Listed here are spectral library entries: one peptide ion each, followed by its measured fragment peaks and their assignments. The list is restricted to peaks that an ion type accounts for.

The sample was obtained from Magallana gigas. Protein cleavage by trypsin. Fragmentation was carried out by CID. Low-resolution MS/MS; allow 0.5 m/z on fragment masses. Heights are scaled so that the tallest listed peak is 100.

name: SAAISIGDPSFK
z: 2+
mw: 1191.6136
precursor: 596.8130
mass: [230.1, 315.2, 343.2, 412.2, 430.2, 478.3, 482.4, 508.8, 517.7, 543.4, 582.4, 650.4, 697.3, 715.4, 763.5, 764.5, 850.4, 963.6, 1034.6, 1046.6]
rel_int: [8, 8, 13, 18, 9, 47, 4, 4, 8, 27, 9, 100, 6, 14, 27, 4, 87, 10, 6, 4]
assignment: ["b3", "a4", "b4", "b5-H2O", "b5", "y4", "y9²⁺", "y10-H2O²⁺", "y10²⁺", "b6", "b7-H2O", "y6", "b8-H2O", "b8", "y7", "y7 13C", "y8", "y9", "y10", "b11"]
Certainty: 99%

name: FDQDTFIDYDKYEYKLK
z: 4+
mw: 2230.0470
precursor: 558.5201
mass: [263.2, 493.5, 506.2, 543.7, 589.3, 607.3, 608.3, 625.6, 657.4, 683.2, 739.5, 754.3, 755.3]
rel_int: [3, 21, 4, 8, 4, 8, 4, 22, 20, 100, 23, 17, 6]
assignment: ["b2", "y11³⁺", "b4", "y8²⁺", "b5-H2O", "b5", "b5 13C", "y9²⁺", "y15³⁺", "y10²⁺", "y11²⁺", "b6", "b6 13C"]
Certainty: 99%

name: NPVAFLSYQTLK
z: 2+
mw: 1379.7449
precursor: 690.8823
mass: [311.1, 489.4, 642.4, 652.4, 681.8, 729.2, 739.5, 852.5, 874.4, 999.5, 1020.3, 1070.5, 1071.6]
rel_int: [24, 18, 58, 25, 100, 25, 81, 37, 16, 51, 29, 56, 20]
assignment: ["b3", "y4", "b6", "y5", "precursor-H2O²⁺", "b7", "y6", "y7", "b8-H2O", "y8", "b9", "y9", "y9 13C"]
Certainty: 99%

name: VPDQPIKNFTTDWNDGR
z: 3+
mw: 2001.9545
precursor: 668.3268
mass: [232.2, 440.3, 461.3, 562.1, 635.6, 647.4, 648.4, 650.5, 651.4, 762.4, 763.5, 772.0, 778.5, 782.7, 846.8, 863.4, 864.4, 886.7, 904.0, 952.4, 964.5]
rel_int: [31, 24, 20, 13, 100, 68, 22, 29, 13, 43, 15, 9, 8, 97, 19, 62, 22, 88, 25, 8, 26]
assignment: ["y2", "b4", "y4", "b10-H2O²⁺", "y16³⁺", "y5", "y5 13C", "b6", "b6 13C", "y6", "y6 13C", "b13²⁺", "b7", "y13²⁺", "y14²⁺", "y7", "y7 13C", "b15²⁺", "y15²⁺", "y16²⁺", "y8"]
Certainty: 99%

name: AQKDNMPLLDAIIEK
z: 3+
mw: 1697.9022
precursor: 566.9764
mass: [389.3, 393.3, 449.8, 502.3, 506.6, 656.1, 688.4, 750.5, 777.2, 801.5, 802.5, 914.6, 1011.6]
rel_int: [8, 6, 16, 6, 100, 6, 72, 10, 10, 27, 11, 6, 12]
assignment: ["y3", "b7²⁺", "b8²⁺", "y4", "y9²⁺ or b9²⁺", "b12²⁺", "b6 or y6", "y13²⁺", "b14²⁺", "y7", "y7 13C", "y8", "b9 or y9"]
Certainty: 99%

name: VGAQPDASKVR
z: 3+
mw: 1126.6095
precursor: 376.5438
mass: [175.1, 280.8, 324.6, 356.2, 386.9, 442.2, 450.9, 486.4, 514.9, 550.4, 772.5]
rel_int: [3, 7, 3, 3, 22, 15, 5, 41, 100, 3, 6]
assignment: ["y1", "y5²⁺", "y9³⁺", "b4", "y7²⁺", "y8-NH3²⁺ or y8-H2O²⁺", "y8²⁺", "y9²⁺", "y10²⁺", "b6-H2O", "y7"]
Certainty: 99%